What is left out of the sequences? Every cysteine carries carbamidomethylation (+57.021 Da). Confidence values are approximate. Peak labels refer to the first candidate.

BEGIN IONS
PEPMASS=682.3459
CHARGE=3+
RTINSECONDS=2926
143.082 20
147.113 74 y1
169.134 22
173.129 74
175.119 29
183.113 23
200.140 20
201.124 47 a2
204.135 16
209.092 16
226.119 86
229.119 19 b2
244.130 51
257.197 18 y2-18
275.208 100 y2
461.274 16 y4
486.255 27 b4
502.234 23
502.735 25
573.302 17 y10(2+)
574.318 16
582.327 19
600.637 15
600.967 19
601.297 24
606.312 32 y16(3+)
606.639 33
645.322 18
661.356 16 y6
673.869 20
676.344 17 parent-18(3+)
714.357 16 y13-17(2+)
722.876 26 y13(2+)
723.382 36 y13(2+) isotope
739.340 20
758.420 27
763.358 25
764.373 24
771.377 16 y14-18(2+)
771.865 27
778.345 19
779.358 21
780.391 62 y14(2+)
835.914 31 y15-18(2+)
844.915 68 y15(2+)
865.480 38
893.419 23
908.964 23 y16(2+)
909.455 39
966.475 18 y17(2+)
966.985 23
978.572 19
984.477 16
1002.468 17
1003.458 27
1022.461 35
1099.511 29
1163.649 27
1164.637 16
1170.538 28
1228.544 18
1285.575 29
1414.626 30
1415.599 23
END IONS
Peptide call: LDKEN(deam)ALDRAEQAEADKK - 0.50; alternatively LDKEN(deam)AIDRAEQAEADKK - 0.50
Measured neutral mass: 2044.016 Da

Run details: The sample was prepared from Homo sapiens. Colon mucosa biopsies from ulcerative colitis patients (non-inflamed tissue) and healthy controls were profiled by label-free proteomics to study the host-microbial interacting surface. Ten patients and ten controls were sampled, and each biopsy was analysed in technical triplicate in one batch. Sample details: material: colon mucosa biopsy (sigmoid); clinical group: healthy control; method: nanoLC C18, Q Exactive Plus, positive DDA, label-free. Digestion: trypsin. Dissociation method: HCD.